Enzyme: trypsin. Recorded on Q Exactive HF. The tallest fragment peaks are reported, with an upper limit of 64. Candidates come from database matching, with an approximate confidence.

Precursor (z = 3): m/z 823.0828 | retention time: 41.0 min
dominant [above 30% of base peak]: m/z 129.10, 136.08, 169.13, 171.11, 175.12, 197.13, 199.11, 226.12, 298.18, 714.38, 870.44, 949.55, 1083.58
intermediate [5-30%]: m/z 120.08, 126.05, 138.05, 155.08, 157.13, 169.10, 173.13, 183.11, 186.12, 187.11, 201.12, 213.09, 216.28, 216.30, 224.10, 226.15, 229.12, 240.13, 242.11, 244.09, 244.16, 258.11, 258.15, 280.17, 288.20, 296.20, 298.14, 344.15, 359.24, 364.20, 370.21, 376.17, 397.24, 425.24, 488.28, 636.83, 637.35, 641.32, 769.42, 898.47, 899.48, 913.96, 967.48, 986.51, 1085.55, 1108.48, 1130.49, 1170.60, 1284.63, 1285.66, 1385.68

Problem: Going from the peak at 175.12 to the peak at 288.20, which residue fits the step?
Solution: For a gap of 113.08, the match is leucine or isoleucine (L/I), with residue mass 113.08.

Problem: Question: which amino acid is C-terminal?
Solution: Arginine, symbol R.

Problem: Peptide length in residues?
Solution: 24 residues long.

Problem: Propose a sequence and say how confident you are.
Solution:
- TPVVEDSPGSITNSPSGKPEEALR (firm)

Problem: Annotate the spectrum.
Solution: PG internal = 155.08 | PV-28 internal = 169.13 | a2 = 171.11 | SI-28 internal = 173.13 | y1 = 175.12 | SI-18 internal = 183.11 | GK internal = 186.12 | PV internal = 197.13 | b2 = 199.11 | SI internal = 201.12 | SPG-18 internal = 224.10 | KP internal = 226.15 | VE internal = 229.12 | GSI-18 internal = 240.13 | SPG internal = 242.11 | GSI internal = 258.15 | b3-18 = 280.17 | y2 = 288.20 | PVV internal = 296.20 | b3 = 298.18 | VED internal = 344.15 | y3 = 359.24 | b4 = 397.24 | PVVE internal = 425.24 | y4 = 488.28 | b6 = 641.32 | y6 = 714.38 | y17^2 = 870.44 | y18^2 = 913.96 | y9 = 986.51 | y10 = 1083.58 | y21^2 = 1085.55 | y11 = 1170.60 | y12 = 1284.63 | y13 = 1385.68

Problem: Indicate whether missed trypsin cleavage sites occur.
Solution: No.

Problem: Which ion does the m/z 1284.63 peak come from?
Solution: The peak at m/z 1284.63 is assigned to y12, which represents the last 12 residues (NSPSGKPEEALR), charge 1+.